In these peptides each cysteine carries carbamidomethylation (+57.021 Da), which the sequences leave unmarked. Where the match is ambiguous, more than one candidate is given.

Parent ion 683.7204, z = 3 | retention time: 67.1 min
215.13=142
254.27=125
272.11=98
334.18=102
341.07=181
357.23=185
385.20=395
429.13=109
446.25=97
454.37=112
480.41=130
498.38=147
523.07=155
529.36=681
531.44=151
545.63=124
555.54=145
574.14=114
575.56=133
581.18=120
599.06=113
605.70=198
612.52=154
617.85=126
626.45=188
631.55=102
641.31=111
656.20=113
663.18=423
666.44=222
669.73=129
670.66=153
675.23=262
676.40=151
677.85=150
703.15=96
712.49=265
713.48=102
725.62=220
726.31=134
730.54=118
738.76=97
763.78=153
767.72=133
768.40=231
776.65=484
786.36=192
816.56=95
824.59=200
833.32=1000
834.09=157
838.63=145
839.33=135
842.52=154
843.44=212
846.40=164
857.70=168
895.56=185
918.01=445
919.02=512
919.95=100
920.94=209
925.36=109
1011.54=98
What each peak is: b2 215.13, b3-H2O 254.27, b3 272.11, b4 385.20, b5-H2O 480.41, b5 498.38, b6 626.45, y11 2+ 663.18, y12 2+ 712.49, b7 725.62, y13 2+ 776.65, y14 2+ 833.32, y16 2+ 918.01
Leading candidate: LTGIIQVNPLEHGLLFER
Estimated probability: 85%
Modifications: none
Molecular formula: C94H153N25O26
Calculated mass: 2048.1419 Da
Precursor mass error: -1.2 ppm
Explained intensity: 33%
Observed mass: 2048.139 Da
Peptide ends: one end was not made by the enzyme

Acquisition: Species: Cutibacterium granulosum DSM 20700. Digestion was done with trypsin. Instrument: Orbitrap Fusion Lumos (fragmentation by CID). MS2 resolution: low (0.5 m/z tolerance).